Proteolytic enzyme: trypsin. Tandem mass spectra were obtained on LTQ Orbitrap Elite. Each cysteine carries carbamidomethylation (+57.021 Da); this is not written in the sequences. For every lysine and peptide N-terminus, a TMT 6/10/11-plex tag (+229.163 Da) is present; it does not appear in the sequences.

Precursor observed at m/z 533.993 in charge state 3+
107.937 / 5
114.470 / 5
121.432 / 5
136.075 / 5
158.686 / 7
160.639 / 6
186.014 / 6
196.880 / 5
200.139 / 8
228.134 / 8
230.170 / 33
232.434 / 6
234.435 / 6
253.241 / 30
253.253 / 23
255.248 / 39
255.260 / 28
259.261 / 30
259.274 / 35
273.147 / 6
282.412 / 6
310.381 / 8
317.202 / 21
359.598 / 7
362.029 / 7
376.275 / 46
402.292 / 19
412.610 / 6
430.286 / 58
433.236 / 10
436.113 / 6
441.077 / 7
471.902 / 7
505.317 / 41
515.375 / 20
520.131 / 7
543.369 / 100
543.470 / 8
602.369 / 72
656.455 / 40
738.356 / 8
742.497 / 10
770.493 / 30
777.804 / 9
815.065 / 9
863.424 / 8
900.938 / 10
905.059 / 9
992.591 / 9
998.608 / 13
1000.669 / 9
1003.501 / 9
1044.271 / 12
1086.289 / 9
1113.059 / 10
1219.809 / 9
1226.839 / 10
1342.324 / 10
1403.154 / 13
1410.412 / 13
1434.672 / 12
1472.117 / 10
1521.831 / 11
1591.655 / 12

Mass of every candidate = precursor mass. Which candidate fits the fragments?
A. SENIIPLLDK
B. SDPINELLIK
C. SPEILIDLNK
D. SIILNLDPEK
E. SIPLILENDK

D. b and y ion matches: 2 for A, 2 for B, 2 for C, 9 for D and 3 for E.

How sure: 0.99
Peak labels:
200.139  LN-CO internal
228.134  LN internal
230.170  whole tag
317.202  b1
376.275  y1
402.292  a2
430.286  b2
505.317  y2
515.375  a3
543.369  b3
602.369  y3
656.455  b4
742.497  a5
770.493  b5
998.608  b7